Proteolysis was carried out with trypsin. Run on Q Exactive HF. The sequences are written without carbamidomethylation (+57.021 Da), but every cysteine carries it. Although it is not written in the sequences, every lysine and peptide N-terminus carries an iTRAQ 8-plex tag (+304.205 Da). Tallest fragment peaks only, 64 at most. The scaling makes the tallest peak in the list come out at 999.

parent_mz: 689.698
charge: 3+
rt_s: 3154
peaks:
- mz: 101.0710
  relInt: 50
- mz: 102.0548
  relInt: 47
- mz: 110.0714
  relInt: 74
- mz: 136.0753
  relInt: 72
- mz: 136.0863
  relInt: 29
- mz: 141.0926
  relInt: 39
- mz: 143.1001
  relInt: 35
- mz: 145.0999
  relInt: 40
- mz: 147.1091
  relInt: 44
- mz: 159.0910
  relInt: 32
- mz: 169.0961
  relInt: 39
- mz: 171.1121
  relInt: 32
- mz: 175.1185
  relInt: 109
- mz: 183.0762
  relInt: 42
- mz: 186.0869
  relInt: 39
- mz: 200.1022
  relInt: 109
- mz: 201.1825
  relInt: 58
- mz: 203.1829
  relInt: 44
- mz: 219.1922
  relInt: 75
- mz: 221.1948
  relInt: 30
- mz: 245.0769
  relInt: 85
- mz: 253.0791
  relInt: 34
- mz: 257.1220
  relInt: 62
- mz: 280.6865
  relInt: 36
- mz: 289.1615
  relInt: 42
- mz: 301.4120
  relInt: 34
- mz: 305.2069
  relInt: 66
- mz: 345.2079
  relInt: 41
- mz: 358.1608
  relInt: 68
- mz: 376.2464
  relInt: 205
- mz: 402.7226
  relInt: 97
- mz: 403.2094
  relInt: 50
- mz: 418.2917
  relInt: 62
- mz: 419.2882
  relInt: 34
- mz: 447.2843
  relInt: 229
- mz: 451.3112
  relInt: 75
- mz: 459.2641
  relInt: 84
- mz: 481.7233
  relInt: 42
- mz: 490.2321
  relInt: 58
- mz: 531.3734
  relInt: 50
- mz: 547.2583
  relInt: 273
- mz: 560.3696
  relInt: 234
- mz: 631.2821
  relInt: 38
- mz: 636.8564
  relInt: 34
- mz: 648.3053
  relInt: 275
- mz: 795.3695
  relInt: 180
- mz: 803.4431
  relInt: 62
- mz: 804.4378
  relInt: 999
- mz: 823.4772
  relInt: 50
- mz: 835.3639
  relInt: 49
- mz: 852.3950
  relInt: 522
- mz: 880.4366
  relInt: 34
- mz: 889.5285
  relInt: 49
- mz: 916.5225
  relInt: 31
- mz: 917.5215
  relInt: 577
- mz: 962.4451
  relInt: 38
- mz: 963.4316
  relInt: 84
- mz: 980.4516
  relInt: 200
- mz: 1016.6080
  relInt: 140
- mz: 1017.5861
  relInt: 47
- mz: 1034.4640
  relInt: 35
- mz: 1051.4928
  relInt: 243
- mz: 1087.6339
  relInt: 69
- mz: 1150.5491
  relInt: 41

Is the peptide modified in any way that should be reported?
None.

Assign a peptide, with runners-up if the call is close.
1. AALEDLVAQGFTGSNNR (0.99)

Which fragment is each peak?
101.0710 [immonium Q], 102.0548 [immonium E], 171.1121 [int. VA], 175.1185 [y1], 186.0869 [int. QG], 200.1022 [int. AQ], 245.0769 [int. ED], 257.1220 [int. AQG], 289.1615 [y2], 358.1608 [int. LED], 376.2464 [b1], 403.2094 [y3], 419.2882 [a2], 447.2843 [b2], 481.7233 [y9-H2O(2+)], 490.2321 [y4], 547.2583 [y5], 560.3696 [b3], 631.2821 [y6-NH3], 648.3053 [y6], 795.3695 [y7], 804.4378 [b5], 835.3639 [y8-NH3], 852.3950 [y8], 889.5285 [a6], 917.5215 [b6], 962.4451 [y9-H2O], 963.4316 [y9-NH3], 980.4516 [y9], 1016.6080 [b7], 1034.4640 [y10-NH3], 1051.4928 [y10], 1087.6339 [b8], 1150.5491 [y11]